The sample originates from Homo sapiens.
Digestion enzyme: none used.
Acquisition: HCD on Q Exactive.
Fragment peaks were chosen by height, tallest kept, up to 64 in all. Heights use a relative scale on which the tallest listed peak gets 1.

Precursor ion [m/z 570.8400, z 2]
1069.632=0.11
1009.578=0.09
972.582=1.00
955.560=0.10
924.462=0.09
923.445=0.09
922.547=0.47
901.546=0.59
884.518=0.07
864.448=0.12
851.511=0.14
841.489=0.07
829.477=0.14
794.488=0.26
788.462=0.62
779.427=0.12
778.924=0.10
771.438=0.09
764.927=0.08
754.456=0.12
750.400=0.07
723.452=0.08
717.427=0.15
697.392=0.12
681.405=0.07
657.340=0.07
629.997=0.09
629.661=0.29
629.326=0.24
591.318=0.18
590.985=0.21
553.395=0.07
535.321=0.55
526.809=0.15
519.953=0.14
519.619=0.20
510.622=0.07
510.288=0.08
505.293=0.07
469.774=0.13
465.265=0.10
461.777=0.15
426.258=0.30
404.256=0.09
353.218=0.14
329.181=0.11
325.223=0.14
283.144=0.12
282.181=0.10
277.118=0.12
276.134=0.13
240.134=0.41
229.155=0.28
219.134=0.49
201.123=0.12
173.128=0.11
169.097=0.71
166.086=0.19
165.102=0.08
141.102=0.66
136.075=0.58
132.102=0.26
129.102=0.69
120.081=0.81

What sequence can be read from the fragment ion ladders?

The precursor sits at m/z 570.8400 with charge 2+, so the neutral mass is 1139.665 Da.

y series, reading in from the C-terminus, initial value water plus a proton (19.018):
y1 132.102: +113.084 = L/I
y2 219.134: +87.032 = S
y ion 717.427: +498.293 = a stretch of undetermined residues
y ion 788.462: +71.035 = A
y ion 901.546: +113.084 = L/I
y ion 972.582: +71.036 = A
y ion 1069.632: +97.050 = P
What remains between the final y ion and the whole peptide (MH+)? 71.04 = A

b ladder as read from the N-terminus, with a proton (1.007) as the base:
b2 169.097: +168.090 = a gap consistent with A + P
b3 240.134: +71.037 = A
b4 353.218: +113.084 = L/I
b ion 681.405: +328.187 = a stretch of undetermined residues
b ion 794.488: +113.083 = L/I
b ion 922.547: +128.059 = Q
b ion 1009.578: +87.031 = S
MH+ - H2O - last b ion: 113.08 = L/I

Given the precursor mass, the b ion at 681.405 and the y ion at 717.427 break bonds that are 257.15 apart: a gap consistent with E + K, or R + T

Putting the steps together: APALA{257.15}LQSL. This is not a full sequence. Any L could be I.

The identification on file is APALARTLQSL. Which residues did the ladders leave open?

The gap of 257.15 is RT, calculated 257.149.
Calculated mass 1139.666 Da; observed 1139.665 Da.

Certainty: 99%
Ions assigned: 132.102 = y1, 219.134 = y2, 717.427 = y6, 788.462 = y7, 901.546 = y8, 972.582 = y9, 1069.632 = y10, 535.321 = y10^2+, 169.097 = b2, 240.134 = b3, 353.218 = b4, 681.405 = b7, 794.488 = b8, 922.547 = b9, 461.777 = b9^2+, 1009.578 = b10, 505.293 = b10^2+, 201.123 = y2-H2O, 329.181 = y3-H2O, 771.438 = y7-NH3, 884.518 = y8-NH3, 955.560 = y9-NH3, 526.809 = y10-NH3^2+, 141.102 = a2, 325.223 = a4, 282.181 = int(PAL)